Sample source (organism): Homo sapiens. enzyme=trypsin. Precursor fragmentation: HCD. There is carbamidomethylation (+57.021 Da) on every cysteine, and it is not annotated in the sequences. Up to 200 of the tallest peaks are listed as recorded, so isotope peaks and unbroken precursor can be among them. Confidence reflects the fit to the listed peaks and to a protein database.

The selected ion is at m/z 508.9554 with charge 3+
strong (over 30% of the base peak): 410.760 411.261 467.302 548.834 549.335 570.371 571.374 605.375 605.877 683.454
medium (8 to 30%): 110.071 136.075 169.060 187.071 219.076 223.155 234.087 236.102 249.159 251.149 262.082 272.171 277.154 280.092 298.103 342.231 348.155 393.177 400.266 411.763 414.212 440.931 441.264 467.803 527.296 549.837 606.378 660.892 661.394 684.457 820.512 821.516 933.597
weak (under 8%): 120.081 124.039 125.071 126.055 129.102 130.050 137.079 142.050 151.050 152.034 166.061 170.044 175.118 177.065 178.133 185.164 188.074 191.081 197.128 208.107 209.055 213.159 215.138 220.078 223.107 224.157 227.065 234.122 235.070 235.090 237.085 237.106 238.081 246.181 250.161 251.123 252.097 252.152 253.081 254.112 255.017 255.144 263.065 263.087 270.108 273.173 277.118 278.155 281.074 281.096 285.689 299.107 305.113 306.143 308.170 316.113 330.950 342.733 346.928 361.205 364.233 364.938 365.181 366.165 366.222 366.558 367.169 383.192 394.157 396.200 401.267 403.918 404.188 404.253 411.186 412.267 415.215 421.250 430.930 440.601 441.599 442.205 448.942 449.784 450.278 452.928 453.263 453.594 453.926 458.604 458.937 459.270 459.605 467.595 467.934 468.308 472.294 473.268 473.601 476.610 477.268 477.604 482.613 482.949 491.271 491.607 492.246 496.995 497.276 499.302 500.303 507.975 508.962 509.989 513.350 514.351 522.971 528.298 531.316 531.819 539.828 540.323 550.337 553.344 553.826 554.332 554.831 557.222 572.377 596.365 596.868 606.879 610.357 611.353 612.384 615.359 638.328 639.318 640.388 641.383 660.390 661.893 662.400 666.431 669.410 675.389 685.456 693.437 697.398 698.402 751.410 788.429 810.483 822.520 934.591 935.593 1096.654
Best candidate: [Carbamyl]-EKQYLHIGLKPR, probability 80%; alternatively EK[Carbamyl]QYLHIGLKPR, probability 10%
Protein: Neuroligin-2 (NLGN2, Q8NFZ4)
Measured neutral mass: 1523.844 Da
Explained peaks for the first candidate: imm H = 110.071; imm Y = 136.075; imm Y iso1 = 137.079; y1+ = 175.118; internal-LH-CO = 223.155; internal-LH-CO iso1 = 224.157; internal-YL-CO = 249.159; internal-YL-CO iso1 = 250.161; internal-LH = 251.149; internal-LH iso1 = 252.152; y2-NH3+ = 255.144; y2+ = 272.171; y2+ iso1 = 273.173; internal-YL = 277.154; internal-YL iso1 = 278.155; y5++ = 285.689; internal-HIG = 308.170; y6++ = 342.231; y6++ iso1 = 342.733; internal-LHI = 364.233; y9+++ = 366.222; y9+++ iso1 = 366.558; y3+ = 400.266; y3+ iso1 = 401.267; y7++ = 410.760; y7++ iso1 = 411.261; y7++ iso2 = 411.763; y7++ iso3 = 412.267; internal-YLH = 414.212; internal-YLH iso1 = 415.215; y8++ = 467.302; y8++ iso1 = 467.803; y8++ iso2 = 468.308; parent+++ = 508.962; y4+ = 513.350; y4+ iso1 = 514.351; internal-YLHI = 527.296; internal-YLHI iso1 = 528.298; y9-NH3++ = 540.323; y9++ = 548.834; y9++ iso1 = 549.335; y9++ iso2 = 549.837; y9++ iso3 = 550.337; y5-NH3+ = 553.344; y5+ = 570.371; y5+ iso1 = 571.374; y5+ iso2 = 572.377; y6-NH3+ = 666.431; y6+ = 683.454; y6+ iso1 = 684.457; y6+ iso2 = 685.456; y7+ = 820.512; y7+ iso1 = 821.516; y7+ iso2 = 822.520; y8+ = 933.597; y9+ = 1096.654